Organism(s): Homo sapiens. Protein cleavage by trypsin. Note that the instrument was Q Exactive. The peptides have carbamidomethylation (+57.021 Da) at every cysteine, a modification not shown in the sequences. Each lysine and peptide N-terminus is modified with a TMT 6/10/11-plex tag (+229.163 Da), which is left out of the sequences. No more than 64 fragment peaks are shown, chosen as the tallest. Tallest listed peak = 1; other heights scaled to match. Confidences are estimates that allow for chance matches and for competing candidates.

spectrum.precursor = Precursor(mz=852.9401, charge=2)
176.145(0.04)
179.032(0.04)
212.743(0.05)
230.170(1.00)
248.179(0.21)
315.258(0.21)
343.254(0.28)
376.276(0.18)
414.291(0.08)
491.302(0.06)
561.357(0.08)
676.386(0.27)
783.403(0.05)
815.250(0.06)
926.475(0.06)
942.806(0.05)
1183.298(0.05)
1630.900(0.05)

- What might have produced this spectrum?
  IAFDMFMEDK - 0.99

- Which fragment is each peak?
  230.170,intact tag
343.254,b1
676.386,b4
315.258,a1
376.276,y1
414.291,b2
561.357,b3
491.302,y2